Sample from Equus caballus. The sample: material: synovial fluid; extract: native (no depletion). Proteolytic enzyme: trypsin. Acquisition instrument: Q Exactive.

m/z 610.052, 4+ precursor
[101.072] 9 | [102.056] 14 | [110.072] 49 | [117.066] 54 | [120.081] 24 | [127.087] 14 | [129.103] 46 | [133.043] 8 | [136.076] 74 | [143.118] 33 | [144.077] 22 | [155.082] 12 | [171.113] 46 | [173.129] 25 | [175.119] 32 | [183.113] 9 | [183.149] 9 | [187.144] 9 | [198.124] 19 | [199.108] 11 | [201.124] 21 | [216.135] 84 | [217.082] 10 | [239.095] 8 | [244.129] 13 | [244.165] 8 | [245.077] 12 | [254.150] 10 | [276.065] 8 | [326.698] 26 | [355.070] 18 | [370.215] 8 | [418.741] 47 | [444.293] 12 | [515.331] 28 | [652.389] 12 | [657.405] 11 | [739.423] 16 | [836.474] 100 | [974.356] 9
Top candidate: [Carbamidomethyl]-SVDEYKDC[Carbamidomethyl]YLASIPSHAVVAR, doubtful, 30%
Fragment annotation: [(102.056, "immonium E"), (110.072, "immonium H"), (117.066, "a1+"), (133.043, "immonium C(cam)"), (136.076, "immonium Y"), (143.118, "AV-CO internal"), (171.113, "AV internal"), (173.129, "SI-CO internal"), (175.119, "y1+"), (183.113, "SI-H2O internal"), (201.124, "SI internal"), (216.135, "a2+"), (217.082, "DE-CO internal"), (244.129, "b2+"), (245.077, "DE internal"), (276.065, "DC[Carbamidomethyl] internal"), (326.698, "y6++"), (370.215, "y7++"), (418.741, "y8++"), (444.293, "y4+"), (515.331, "y5+"), (652.389, "y6+"), (739.423, "y7+"), (836.474, "y8+")]